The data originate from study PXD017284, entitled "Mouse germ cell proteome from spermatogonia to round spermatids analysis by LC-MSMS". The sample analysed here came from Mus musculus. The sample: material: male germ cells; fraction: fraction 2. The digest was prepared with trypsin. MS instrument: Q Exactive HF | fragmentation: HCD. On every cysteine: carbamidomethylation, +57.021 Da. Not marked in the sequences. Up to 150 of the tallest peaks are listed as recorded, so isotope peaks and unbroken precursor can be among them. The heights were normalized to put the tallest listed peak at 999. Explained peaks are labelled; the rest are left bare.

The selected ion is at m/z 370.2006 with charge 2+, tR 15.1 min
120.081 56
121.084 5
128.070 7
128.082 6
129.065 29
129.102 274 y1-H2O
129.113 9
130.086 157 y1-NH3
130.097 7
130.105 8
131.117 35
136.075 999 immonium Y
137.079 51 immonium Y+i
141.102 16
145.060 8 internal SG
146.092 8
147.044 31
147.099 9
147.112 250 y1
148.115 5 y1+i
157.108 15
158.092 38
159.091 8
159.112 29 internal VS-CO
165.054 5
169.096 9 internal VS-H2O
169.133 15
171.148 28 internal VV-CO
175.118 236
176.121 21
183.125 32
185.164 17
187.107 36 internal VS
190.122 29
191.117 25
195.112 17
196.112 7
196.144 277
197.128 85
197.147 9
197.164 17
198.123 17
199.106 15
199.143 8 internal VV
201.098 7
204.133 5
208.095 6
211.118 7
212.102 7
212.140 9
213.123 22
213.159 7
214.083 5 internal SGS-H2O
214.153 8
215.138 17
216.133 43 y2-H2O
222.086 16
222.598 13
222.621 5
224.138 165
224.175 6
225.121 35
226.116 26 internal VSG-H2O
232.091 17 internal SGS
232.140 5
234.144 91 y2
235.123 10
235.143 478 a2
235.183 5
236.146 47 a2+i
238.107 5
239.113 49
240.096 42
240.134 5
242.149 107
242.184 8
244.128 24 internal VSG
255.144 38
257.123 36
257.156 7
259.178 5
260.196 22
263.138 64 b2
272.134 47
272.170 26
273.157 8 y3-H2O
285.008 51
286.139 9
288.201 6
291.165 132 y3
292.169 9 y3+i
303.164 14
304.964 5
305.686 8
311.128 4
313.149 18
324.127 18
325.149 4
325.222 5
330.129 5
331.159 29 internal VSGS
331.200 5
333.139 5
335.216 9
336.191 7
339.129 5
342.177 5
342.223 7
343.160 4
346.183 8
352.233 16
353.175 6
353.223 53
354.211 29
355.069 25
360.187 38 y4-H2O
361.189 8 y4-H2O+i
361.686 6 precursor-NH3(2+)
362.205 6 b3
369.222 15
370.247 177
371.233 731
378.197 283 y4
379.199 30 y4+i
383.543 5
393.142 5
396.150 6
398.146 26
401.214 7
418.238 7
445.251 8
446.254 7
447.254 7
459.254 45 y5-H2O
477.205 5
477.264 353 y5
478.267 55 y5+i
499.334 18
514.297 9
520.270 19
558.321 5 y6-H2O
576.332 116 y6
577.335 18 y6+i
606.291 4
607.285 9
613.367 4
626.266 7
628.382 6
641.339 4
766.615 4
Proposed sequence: YVVSGSK [99%]
Modified residues: none | Calculated monoisotopic mass: 738.3912 Da | Precursor error: -6.2 ppm | Explained intensity: 54% | Bond coverage: 6 of 6 | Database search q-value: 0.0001 | Taxon: Mus musculus | Observed mass: 738.387 Da | Residues whose order the peaks leave open: none